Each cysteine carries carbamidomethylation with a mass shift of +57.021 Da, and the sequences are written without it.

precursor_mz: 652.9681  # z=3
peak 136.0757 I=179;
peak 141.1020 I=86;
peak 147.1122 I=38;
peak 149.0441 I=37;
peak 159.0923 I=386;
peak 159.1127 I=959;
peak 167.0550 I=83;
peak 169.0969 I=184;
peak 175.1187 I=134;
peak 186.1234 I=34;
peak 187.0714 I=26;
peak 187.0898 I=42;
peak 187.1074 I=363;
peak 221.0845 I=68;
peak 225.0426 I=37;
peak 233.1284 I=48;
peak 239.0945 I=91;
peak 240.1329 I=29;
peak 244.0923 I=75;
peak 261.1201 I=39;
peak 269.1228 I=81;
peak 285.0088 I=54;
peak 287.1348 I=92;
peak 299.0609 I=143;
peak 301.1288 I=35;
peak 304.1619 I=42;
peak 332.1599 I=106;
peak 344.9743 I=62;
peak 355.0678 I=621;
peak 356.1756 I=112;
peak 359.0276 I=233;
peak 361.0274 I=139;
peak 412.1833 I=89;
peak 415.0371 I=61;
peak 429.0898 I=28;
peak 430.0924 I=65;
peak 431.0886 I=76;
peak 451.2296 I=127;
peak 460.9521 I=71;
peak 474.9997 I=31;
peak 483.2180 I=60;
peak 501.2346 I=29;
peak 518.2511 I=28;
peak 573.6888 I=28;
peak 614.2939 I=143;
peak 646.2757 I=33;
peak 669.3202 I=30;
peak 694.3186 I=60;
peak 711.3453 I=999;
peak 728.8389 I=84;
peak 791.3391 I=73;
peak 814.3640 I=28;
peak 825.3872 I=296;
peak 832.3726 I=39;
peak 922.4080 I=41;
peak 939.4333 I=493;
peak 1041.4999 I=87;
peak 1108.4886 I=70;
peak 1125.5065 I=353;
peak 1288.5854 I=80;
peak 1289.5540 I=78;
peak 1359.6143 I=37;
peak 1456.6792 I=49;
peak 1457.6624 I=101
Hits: {"SVAN(deam)GAPAYWNNPYFER": 0.95}
PTMs: deamidation on N4; Elemental formula: C90H121N23O27; Matched intensity: 68%; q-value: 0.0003; Protein match: SusC-like TonB-dependent receptor (Fjoh_0403, A5FMY7); Observed mass: 1955.882 Da; Order not fixed by the main ion series: S1-V2, A3-A6
Marked peaks: immonium Y (136.0757); immonium W (159.0923); a2 (159.1127); b2-H2O (169.0969); y1 (175.1187); internal-AN(deam) (187.0714); b2 (187.1074); b3-H2O (240.1329); internal-AN(deam)G (244.0923); y2-NH3 (287.1348); internal-WN (301.1288); y2 (304.1619); internal-PAY (332.1599); y5²⁺ (356.1756); b5-H2O (412.1833); y3 (451.2296); b6-H2O (483.2180); b6 (501.2346); y4 (614.2939); b8 (669.3202); y5-NH3 (694.3186); y5 (711.3453); y11²⁺ (728.8389); b9-H2O (814.3640); y6 (825.3872); b9 (832.3726); y7-NH3 (922.4080); y7 (939.4333); y8-NH3 (1108.4886); y8 (1125.5065); y9 (1288.5854); y10 (1359.6143); y11 (1456.6792)

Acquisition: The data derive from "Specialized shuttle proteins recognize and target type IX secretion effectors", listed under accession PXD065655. The specimen is from Flavobacterium johnsoniae. The sample: strain: CJ1827 (streptomycin-resistant derivative of ATCC 17061); material: cell lysate; medium: Casitone Yeast Extract (CYE); extract: anti-GFP co-immunoprecipitation after DSSO cross-linking. The digesting enzyme was trypsin. Instrument used: Q Exactive Plus. Fragments with a clear isotope pattern were recalculated as singly charged ions.